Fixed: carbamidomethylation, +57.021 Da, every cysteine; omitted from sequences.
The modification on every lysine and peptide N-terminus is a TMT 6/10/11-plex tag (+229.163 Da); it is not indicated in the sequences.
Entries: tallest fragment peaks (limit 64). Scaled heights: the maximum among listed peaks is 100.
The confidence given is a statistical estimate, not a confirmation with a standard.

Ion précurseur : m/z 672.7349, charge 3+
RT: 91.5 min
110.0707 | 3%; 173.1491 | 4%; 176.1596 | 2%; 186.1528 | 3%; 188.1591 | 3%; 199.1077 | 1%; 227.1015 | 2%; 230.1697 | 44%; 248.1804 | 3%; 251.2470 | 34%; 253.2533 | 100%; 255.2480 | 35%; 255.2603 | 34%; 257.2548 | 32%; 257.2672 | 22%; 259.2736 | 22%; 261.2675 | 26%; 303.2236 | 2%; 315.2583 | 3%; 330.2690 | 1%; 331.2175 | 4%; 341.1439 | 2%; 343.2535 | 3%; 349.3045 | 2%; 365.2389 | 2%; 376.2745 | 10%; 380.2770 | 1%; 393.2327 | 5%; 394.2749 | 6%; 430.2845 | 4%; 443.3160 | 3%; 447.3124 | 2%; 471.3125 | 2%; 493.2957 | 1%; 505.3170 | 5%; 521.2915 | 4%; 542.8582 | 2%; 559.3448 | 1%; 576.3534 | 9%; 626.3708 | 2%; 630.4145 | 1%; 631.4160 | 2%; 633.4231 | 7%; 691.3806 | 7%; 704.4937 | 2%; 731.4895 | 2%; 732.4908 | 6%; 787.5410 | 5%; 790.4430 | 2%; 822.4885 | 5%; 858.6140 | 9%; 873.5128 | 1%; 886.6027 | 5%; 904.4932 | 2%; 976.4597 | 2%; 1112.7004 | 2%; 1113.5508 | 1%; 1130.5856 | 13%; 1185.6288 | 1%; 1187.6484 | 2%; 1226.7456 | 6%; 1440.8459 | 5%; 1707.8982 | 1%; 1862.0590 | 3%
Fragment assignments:
y1: 376.2745
y2: 505.3170
y3: 576.3534
y4: 691.3806
y5: 790.4430
y6: 904.4932
y8: 1130.5856
b1: 331.2175
b2: 430.2845
b3: 787.5410
b3++: 394.2749
b4: 886.6027
b6: 1112.7004
b7: 1226.7456
b9: 1440.8459
y8-NH3: 1113.5508
a1: 303.2236
a4: 858.6140
cleaved tag: 230.1697
Proposed peptide: TVKVPENVDAEK
Match probability: 0.99
Runners-up: -
Calculated monoisotopic mass: 2015.1871 Da
Explained intensity: 26%
Bond coverage: 10 of 11
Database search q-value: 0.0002
Order taken from the database: P5-E6

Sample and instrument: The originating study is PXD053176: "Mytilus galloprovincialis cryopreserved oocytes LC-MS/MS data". Organism(s): Mytilus galloprovincialis. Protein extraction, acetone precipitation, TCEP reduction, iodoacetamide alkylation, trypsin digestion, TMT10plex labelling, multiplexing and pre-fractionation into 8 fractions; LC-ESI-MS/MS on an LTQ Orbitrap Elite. Sample details: material: oocytes; multiplexed conditions: seawater control, DMSO 1.5 M, ethylene glycol 1.5 M, each cryoprotectant with flash freezing or monitored slow freezing; fraction: 5. The peptides come from proteins digested with trypsin. Tandem mass spectra were obtained on LTQ Orbitrap Elite.